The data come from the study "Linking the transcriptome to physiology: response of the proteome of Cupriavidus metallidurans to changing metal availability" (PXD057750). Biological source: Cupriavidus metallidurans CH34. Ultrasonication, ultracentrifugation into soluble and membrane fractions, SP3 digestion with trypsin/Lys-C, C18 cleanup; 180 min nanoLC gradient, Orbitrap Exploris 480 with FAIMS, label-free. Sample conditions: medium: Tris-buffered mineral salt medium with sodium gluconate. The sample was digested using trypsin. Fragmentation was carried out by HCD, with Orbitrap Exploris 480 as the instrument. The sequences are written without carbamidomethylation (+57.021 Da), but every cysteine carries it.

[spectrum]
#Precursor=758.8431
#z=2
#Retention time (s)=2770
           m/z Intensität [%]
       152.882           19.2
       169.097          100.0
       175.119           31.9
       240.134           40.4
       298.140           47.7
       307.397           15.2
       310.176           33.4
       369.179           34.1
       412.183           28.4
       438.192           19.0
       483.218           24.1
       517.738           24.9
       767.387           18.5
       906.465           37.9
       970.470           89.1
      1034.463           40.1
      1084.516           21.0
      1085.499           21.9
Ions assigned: 169.097 -> b2 | 970.470 -> y8-CH4SO | 298.140 -> internal-PAE | 240.134 -> b3 | 1034.463 -> y8 | 369.179 -> b4 | 310.176 -> y2 | 412.183 -> internal-PAEN | 517.738 -> y8^2 | 483.218 -> b5 | 1084.516 -> y9-CH4SO
Match: APAENPYM(+15.99)VM(+15.99)AYK - 90%
Formula: C67H101N15O21S2
Matched intensity: 75%
Bond coverage: 5 of 12
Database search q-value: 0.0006
Source protein: Peptidase M16-like protein (Zn-dependent peptidase) (Rmet_0282, Q1LRQ8)
Species: Cupriavidus metallidurans
Measured neutral mass: 1515.672 Da